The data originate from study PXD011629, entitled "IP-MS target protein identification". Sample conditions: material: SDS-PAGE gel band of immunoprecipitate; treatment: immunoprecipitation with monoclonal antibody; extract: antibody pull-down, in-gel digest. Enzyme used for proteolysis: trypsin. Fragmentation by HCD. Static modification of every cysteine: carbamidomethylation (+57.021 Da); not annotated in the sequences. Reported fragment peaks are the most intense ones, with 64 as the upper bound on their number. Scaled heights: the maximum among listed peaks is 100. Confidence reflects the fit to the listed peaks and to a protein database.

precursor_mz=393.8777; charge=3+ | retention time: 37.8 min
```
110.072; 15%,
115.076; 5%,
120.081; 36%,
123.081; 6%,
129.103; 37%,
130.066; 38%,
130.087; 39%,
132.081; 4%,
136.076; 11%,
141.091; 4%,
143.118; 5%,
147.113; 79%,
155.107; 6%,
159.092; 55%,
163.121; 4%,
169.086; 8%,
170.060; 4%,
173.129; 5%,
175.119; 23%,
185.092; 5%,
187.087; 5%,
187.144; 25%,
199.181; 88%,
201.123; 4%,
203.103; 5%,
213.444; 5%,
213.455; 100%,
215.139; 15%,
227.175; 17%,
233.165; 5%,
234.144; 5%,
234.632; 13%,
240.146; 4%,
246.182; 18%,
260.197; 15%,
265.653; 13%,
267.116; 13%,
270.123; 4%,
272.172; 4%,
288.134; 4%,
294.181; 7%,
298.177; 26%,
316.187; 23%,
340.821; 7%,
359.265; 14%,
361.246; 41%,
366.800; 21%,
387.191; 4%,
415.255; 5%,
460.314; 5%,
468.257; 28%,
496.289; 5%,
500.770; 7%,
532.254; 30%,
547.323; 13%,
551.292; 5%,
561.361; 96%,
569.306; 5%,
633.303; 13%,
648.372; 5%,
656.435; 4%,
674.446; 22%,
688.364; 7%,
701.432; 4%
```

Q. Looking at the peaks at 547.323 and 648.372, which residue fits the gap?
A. A gap of 101.049 fits threonine (T), residue mass 101.048.

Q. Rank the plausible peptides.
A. M[+15.9949]RLDTWTLK, 99%

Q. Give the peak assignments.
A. 129.103 y1-H2O | 130.087 y1-NH3 | 147.113 y1 | 159.092 imm. W | 240.146 b2-CH4SO | 260.197 y2 | 265.653 y4-NH3 2+ | 361.246 y3 | 468.257 b4-CH4SO | 532.254 b4 | 547.323 y4 | 569.306 b5-CH4SO | 633.303 b5 | 648.372 y5

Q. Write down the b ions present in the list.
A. b4 and b5.